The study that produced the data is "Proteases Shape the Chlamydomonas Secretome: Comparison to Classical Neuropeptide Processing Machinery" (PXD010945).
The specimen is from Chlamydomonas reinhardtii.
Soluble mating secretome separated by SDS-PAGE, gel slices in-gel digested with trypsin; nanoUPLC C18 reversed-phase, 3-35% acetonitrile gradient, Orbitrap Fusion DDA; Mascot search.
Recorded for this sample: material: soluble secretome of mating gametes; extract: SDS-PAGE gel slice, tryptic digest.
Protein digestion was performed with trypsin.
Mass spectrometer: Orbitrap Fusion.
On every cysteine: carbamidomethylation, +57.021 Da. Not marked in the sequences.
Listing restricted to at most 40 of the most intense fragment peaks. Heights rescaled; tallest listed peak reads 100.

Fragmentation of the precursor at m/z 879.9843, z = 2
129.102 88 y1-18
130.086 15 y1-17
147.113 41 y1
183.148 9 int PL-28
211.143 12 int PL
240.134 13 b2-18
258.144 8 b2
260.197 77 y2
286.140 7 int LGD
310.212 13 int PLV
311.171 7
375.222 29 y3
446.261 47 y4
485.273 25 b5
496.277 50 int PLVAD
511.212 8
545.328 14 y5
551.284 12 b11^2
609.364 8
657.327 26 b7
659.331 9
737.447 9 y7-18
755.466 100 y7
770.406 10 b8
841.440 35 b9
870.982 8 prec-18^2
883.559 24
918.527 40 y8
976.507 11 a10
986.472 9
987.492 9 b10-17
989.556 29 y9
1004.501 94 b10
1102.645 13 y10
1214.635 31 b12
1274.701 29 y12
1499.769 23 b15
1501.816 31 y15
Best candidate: KEGGLGDLAYPLVADLK [99%]
Modifications: none; Monoisotopic mass: 1757.9564 Da; Order not shown by the fragments: K1-E2, G3-L5, G6-D7